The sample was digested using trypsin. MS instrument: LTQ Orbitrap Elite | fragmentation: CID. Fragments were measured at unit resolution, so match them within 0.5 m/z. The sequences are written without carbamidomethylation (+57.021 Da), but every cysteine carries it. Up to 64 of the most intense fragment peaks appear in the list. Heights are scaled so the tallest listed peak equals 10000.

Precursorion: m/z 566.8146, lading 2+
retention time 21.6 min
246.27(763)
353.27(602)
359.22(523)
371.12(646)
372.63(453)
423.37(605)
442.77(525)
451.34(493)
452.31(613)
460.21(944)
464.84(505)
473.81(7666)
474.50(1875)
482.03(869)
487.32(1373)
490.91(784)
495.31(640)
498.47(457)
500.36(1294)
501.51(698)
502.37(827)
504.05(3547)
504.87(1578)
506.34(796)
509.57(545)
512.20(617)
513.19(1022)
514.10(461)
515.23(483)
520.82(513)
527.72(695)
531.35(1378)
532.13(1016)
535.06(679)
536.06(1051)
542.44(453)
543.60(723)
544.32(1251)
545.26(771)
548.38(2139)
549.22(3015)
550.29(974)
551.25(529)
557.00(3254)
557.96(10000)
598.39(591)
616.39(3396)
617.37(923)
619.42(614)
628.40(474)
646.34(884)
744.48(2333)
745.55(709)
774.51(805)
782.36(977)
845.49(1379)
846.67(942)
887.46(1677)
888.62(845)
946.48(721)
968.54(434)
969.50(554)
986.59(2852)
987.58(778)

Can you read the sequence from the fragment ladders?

For the precursor at m/z 566.8146 in charge state 2+, the neutral mass is 1131.615 Da.

Stepping through the y ions from the C-terminus, beginning from water plus a proton (19.018):
y2 246.27: +227.25 = perhaps A + R, or K/Q + V, or L/I + N (order unknown)
y3 359.22: +112.95 = L/I
y4 487.32: +128.10 = K/Q
y5 616.39: +129.07 = E
y6 744.48: +128.09 = K/Q
y7 845.49: +101.01 = T
y8 946.48: +100.99 = T
Mass difference, last y ion to MH+: 186.14 = perhaps W, or A + D, or E + G, or S + V (order unknown)

Stepping through the b ions from the N-terminus, beginning from a proton (1.007):
b? 646.34: +645.33 = a stretch that the mass alone does not identify
b? 774.51: +128.17 = K/Q
b? 887.46: +112.95 = L/I
b? 986.59: +99.13 = V
From the final b ion to the full peptide (MH+, water subtracted): 128.02 = K/Q

These steps get as far as [186.14 Da]TT(K/Q)E(K/Q)LV(K/Q), leaving the gaps open. Read L as L or I.

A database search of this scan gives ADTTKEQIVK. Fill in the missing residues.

The gap of 186.14 is AD, calculated 186.064.
Calculated mass 1131.614 Da; observed 1131.615 Da.

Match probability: 99%
Fragment annotation:
- 246.27: y2
- 359.22: y3
- 371.12: b4-18
- 423.37: y7^2+
- 473.81: y8^2+
- 487.32: y4
- 531.35: y9^2+
- 557.96: parent-18^2+
- 598.39: y5-18
- 616.39: y5
- 617.37: y5 isotope
- 628.40: b6-18
- 646.34: b6
- 744.48: y6
- 745.55: y6 isotope
- 774.51: b7
- 845.49: y7
- 846.67: y7 isotope
- 887.46: b8
- 888.62: b8 isotope
- 946.48: y8
- 968.54: b9-18
- 969.50: b9-17
- 986.59: b9
- 987.58: b9 isotope